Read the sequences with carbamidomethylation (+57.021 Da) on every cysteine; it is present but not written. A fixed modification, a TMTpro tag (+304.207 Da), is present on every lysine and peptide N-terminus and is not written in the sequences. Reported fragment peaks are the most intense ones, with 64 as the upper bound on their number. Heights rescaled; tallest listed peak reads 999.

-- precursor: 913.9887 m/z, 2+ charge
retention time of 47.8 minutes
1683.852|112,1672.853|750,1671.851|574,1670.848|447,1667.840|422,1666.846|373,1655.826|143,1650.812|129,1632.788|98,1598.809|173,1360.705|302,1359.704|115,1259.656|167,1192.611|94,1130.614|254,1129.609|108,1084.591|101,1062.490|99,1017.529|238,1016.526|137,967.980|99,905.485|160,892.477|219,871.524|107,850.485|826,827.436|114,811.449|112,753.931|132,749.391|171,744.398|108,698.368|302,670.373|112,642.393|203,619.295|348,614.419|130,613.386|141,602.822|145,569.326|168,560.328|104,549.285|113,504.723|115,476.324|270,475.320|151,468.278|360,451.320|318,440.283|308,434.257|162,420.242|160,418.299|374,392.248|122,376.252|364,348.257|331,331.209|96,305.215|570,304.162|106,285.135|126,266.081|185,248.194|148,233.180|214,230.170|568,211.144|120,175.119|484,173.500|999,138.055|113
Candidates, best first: {"YTEITATHFQGVR": "firm"}
Mods: only the fixed ones
Molecular formula: C76[13C]7H128N20[15N]2O24
Matched intensity: 20%
Backbone bonds with an ion: 7 of 12
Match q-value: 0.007
Protein match: Glycogen debranching enzyme (Agl, A6HVA9)
Residues: 512-524
Taxon: Rattus norvegicus
Order taken from the database: T5-T7, H8-Q10, G11-V12
Peak assignments:
m/z 175.119: y1
m/z 331.209: y3
m/z 1016.526: y9
m/z 1129.609: y10
m/z 1359.704: y12
m/z 468.278: b1
m/z 569.326: b2
m/z 698.368: b3
m/z 811.449: b4
m/z 1084.591: b7
m/z 440.283: a1
m/z 670.373: a3
m/z 905.485: precursor-NH3^2+
m/z 305.215: intact tag

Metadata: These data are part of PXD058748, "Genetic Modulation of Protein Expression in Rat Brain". The specimen is from Rattus norvegicus. Conditions of this sample: material: whole brain. Cleaved with trypsin. The mass spectrometer used was Orbitrap Fusion, with HCD as the fragmentation method.